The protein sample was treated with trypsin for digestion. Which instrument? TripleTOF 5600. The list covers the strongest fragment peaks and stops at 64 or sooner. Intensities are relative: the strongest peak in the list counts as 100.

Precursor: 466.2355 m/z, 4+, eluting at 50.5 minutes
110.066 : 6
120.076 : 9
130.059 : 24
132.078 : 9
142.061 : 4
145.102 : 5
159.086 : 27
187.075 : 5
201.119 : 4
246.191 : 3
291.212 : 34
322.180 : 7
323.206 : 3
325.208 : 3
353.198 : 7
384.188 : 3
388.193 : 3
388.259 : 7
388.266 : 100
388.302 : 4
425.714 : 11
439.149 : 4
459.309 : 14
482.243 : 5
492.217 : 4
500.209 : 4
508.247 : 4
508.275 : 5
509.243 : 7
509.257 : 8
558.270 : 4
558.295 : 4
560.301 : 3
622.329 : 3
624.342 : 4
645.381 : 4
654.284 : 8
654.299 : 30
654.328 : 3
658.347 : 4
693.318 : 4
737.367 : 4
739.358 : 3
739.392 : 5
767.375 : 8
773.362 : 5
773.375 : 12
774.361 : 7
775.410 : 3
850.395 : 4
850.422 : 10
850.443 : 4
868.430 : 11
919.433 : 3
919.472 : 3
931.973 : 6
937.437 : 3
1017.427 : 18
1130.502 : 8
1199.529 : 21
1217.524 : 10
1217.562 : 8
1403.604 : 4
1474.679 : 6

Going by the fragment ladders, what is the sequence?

Taking the precursor at m/z 466.2355 with its charge of 4+, we get a neutral mass of 1860.913 Da.

Beginning at water plus a proton (19.018), read the y ions from the C-terminus:
y1 291.212: +272.194 = K(+144.10)
y2 388.266: +97.054 = P
y3 459.309: +71.043 = A
y4 645.381: +186.072 = W
End of the y ladder to MH+: 1216.54 = an unresolved gap

b ions read from the N-terminal end; the starting point is a proton (1.007):
b2 353.198: +352.191 = maybe A + H, after taking off the terminal +144.10; order not shown
b3 482.243: +129.045 = E
b5 654.299: +172.056 = maybe D + G; order not shown
b6 767.375: +113.076 = L/I
b7 868.430: +101.055 = T
b8 1017.427: +148.997 = C(+45.99)
b9 1130.502: +113.075 = L/I
b10 1217.524: +87.022 = S
b11 1403.604: +186.080 = W
Whole peptide (MH+, less water) minus the last b ion: 440.31 = an unresolved gap

Result: <gap 352.191>E<gap 172.056>LTC[Methylthio]LSWAPK[iTRAQ4plex], incomplete where a mass is shown. Each L may be isoleucine.

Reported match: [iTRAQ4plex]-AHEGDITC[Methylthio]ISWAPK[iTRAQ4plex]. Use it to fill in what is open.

352.191: [iTRAQ4plex]-AH, 352.198 by calculation
172.056: GD, 172.048 by calculation
Whole peptide: calculated 1860.911 Da, measured 1860.913.

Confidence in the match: 0.99
Identified fragments: 291.212: y1+; 388.266: y2+; 459.309: y3+; 645.381: y4+; 353.198: b2+; 482.243: b3+; 654.299: b5+; 767.375: b6+; 384.188: b6++; 868.430: b7+; 1017.427: b8+; 1130.502: b9+; 1217.524: b10+; 1403.604: b11+; 1474.679: b12+; 850.422: b7-H2O+; 425.714: b7-H2O++; 500.209: b8-H2O++; 1199.529: b10-H2O+; 693.318: b11-H2O++; 325.208: a2+